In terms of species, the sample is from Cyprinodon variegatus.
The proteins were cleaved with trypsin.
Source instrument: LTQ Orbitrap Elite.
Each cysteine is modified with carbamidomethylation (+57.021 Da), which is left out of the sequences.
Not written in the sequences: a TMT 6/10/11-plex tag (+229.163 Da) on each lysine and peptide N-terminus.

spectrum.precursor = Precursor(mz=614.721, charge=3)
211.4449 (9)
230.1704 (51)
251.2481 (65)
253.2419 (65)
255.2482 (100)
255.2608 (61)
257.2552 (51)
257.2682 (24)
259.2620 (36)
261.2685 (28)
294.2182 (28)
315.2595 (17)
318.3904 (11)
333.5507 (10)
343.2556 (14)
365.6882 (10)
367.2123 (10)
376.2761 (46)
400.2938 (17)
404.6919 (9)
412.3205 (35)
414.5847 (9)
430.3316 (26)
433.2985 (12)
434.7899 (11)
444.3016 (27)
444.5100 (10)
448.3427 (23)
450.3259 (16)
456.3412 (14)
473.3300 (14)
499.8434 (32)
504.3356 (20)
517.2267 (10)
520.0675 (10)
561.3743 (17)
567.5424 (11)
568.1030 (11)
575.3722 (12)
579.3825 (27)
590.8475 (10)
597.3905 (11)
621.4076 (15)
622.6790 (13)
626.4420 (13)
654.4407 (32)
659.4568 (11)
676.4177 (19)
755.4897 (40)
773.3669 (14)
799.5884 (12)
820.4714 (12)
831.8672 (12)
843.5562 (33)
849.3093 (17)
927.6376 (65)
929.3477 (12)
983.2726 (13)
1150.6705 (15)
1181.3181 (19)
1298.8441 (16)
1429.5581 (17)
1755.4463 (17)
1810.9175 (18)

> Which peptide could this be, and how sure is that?
LTPITLNAITAAGK
Conf.: firm
Not ruled out: none

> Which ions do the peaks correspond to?
230.1704 -> tag ion | 315.2595 -> a(1)+ | 343.2556 -> b(1)+ | 376.2761 -> y(1)+ | 433.2985 -> y(2)+ | 444.3016 -> b(2)+ | 504.3356 -> y(3)+ | 575.3722 -> y(4)+ | 626.4420 -> a(4)+ | 654.4407 -> b(4)+ | 676.4177 -> y(5)+ | 755.4897 -> b(5)+

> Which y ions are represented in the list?
y1, y2, y3, y4 and y5.

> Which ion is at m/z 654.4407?
The peak at m/z 654.4407 comes from b(4)+, that is, the first 4 residues (LTPI), charge 1+.

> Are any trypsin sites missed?
Zero.

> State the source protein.
Electron transfer flavoprotein subunit alpha (A0A3Q2D5N0), residues 75 to 88.